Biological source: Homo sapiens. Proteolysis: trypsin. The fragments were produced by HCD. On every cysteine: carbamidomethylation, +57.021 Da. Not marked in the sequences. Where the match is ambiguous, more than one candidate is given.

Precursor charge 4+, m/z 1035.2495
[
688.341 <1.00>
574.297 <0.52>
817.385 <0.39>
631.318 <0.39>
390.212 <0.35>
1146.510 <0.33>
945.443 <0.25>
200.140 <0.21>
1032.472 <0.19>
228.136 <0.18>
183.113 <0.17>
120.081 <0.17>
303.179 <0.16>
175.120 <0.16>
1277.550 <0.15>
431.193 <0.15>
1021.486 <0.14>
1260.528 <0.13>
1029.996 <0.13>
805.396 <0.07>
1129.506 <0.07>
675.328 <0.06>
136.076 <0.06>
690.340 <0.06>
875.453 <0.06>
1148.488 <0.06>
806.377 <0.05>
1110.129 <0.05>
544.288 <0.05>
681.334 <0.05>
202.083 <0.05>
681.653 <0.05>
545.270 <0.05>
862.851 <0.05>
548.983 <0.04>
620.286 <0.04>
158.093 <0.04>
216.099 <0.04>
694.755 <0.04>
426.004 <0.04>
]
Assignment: QVYGLNFASKEEATTFSNAMLFALNIMNSQEGGPSSQR
Reliability: 90%
Explained intensity: 86%; Cleavages seen: 13 of 37; Protein match: Ena/VASP-like protein (EVL, Q9UI08); Residues: 86-123; Species: Homo sapiens; Residues the ladder does not order: Q1-V2, Y3-A19, M20-I26, P34-S35
Ion assignments: {"imm F": 120.081, "imm Y": 136.076, "y1-17": 158.093, "y1": 175.120, "a2": 200.140, "internal-SN": 202.083, "internal-SQ": 216.099, "b2": 228.136, "y2": 303.179, "y3": 390.212, "b4-17": 431.193, "y5": 574.297, "y6": 631.318, "b12-17^2+": 675.328, "y7": 688.341, "b7-17": 805.396, "y8": 817.385, "b8-18": 875.453, "y9": 945.443, "b19-17^2+": 1021.486, "b19^2+": 1029.996, "y10": 1032.472, "y11": 1146.510, "y12-17": 1260.528, "y12": 1277.550}